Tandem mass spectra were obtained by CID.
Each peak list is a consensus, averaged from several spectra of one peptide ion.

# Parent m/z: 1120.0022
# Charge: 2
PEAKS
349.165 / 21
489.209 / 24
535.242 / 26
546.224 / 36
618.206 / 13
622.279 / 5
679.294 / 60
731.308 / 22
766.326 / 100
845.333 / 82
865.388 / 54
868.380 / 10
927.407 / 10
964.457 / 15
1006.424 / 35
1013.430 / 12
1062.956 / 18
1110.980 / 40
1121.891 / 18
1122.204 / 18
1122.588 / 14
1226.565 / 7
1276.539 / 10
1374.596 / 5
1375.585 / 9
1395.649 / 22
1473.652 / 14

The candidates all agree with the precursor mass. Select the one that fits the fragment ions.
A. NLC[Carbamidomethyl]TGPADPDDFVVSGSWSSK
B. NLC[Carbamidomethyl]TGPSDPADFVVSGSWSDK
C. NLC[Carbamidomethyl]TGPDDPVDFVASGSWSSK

Final answer: B, NLC[Carbamidomethyl]TGPSDPADFVVSGSWSDK.

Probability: 99%
What each peak is:
y3 +SDK	349.165
y4 +W	535.242
y5 +S	622.279
y6 +G	679.294
y7 +S	766.326
y8 +V	865.388
y9 +V	964.457
y11 +DF	1226.565
y19++	1006.424
y20++ +L	1062.956
b4	489.209
b5 +G	546.224
b8 +PSD	845.333
b10 +PA	1013.430
b13 +DFV	1374.596
b14 +V	1473.652
parent-H2O++	1110.980